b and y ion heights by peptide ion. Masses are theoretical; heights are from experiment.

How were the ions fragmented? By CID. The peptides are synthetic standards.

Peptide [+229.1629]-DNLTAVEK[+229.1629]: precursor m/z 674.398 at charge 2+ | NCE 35
345.197: 63 = b1
376.276: 81 = y1
459.240: 52 = b2
505.318: 71 = y2
572.324: 63 = b3
604.387: 59 = y3
675.424: 4 = y4
744.409: 62 = b5
776.472: 100 = y5
843.477: 65 = b6
889.556: 33 = y6
972.520: 69 = b7
1003.599: 83 = y7

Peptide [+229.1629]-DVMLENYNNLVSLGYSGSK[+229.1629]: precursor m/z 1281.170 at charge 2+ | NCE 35
376.276: 3 = y1
444.266: 7 = b2
463.308: 3 = y2
520.329: 7 = y3
575.306: 20 = b3
607.361: 14 = y4
688.390: 17 = b4
770.425: 8 = y5
817.433: 27 = b5
827.446: 55 = y6
872.957: 1 = y14 2+
931.476: 22 = b6
940.530: 22 = y7
994.020: 3 = y16 2+
1027.562: 100 = y8
1094.539: 19 = b7
1109.075: 4 = y18 2+
1126.631: 35 = y9
1208.582: 14 = b8
1239.715: 25 = y10
1322.625: 19 = b9
1353.758: 12 = y11
1435.709: 29 = b10
1467.800: 19 = y12
1534.777: 49 = b11
1621.809: 12 = b12
1630.864: 11 = y13
1734.893: 5 = b13
1744.907: 18 = y14
1791.915: 3 = b14
1873.949: 8 = y15
1954.978: 4 = b15
1987.033: 6 = y16

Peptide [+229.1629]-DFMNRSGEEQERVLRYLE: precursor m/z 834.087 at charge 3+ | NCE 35
345.197: 38 = b1
447.229: 8 = b5 2+
474.785: 21 = y7 2+
492.266: 12 = b2
519.255: 4 = b7 2+
539.306: 12 = y8 2+
580.309: 12 = y4
583.777: 17 = b8 2+
603.336: 50 = y9 2+
623.306: 17 = b3
648.298: 17 = b9 2+
667.857: 100 = y10 2+
693.393: 50 = y5
712.327: 17 = b10 2+
732.378: 33 = y11 2+
737.349: 21 = b4
760.889: 54 = y12 2+
776.849: 58 = b11 2+
792.461: 42 = y6
804.405: 38 = y13 2+
854.899: 8 = b12 2+
882.455: 12 = y14 2+
893.450: 12 = b5
904.433: 8 = b13 2+
939.477: 17 = y15 2+
948.562: 17 = y7
960.975: 8 = b14 2+
980.482: 8 = b6
1004.997: 8 = y16 2+
1037.504: 8 = b7
1077.605: 12 = y8
1078.531: 67 = y17 2+
1120.558: 8 = b16 2+
1166.546: 33 = b8
1205.664: 4 = y9
1295.589: 12 = b9
1334.706: 4 = y10
1552.690: 4 = b11

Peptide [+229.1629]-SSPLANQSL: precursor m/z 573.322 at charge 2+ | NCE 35
219.134: 24 = y2
317.202: 10 = b1
347.193: 19 = y3
404.234: 38 = b2
461.235: 48 = y4
501.287: 10 = b3
532.273: 43 = y5
614.371: 67 = b4
685.408: 100 = b5
742.409: 29 = y7
799.451: 43 = b6
927.510: 52 = b7

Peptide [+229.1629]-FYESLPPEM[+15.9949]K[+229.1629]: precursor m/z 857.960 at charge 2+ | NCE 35
376.276: 50 = y1
669.345: 50 = b3
669.844: 50 = y9 2+
756.377: 100 = b4
846.459: 100 = y5
869.461: 100 = b5
1192.609: 50 = b8

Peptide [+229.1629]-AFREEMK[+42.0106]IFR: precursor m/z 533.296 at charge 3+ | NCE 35
175.119: 15 = y1
301.207: 6 = b1
302.692: 15 = b3 2+
303.192: 4 = y4 2+
322.187: 17 = y2
367.213: 13 = b4 2+
368.712: 4 = y5 2+
431.735: 31 = b5 2+
433.234: 8 = y6 2+
435.271: 31 = y3
448.276: 57 = b2
497.255: 18 = b6 2+
575.805: 3 = y8 2+
582.308: 100 = b7 2+
604.377: 3 = b3
605.377: 30 = y4
638.850: 94 = b8 2+
649.340: 15 = y9 2+
712.384: 80 = b9 2+
733.419: 3 = b4
736.417: 45 = y5
862.462: 2 = b5
865.460: 9 = y6
993.503: 8 = b6
994.503: 9 = y7
1163.608: 2 = b7
1276.692: 3 = b8

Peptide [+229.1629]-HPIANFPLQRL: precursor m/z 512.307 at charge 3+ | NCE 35
288.203: 3 = y2
289.187: 11 = b3 2+
313.703: 23 = y5 2+
324.705: 16 = b4 2+
367.229: 25 = b1
381.727: 72 = b5 2+
387.237: 11 = y6 2+
416.262: 7 = y3
444.259: 2 = y7 2+
455.261: 56 = b6 2+
464.282: 1 = b2
479.777: 4 = y8 2+
503.787: 3 = b7 2+
529.346: 9 = y4
560.329: 1 = b8 2+
577.366: 11 = b3
584.846: 16 = y10 2+
624.359: 2 = b9 2+
626.398: 100 = y5
648.403: 7 = b4
762.446: 8 = b5
773.467: 8 = y6
887.510: 7 = y7
909.514: 11 = b6
958.547: 9 = y8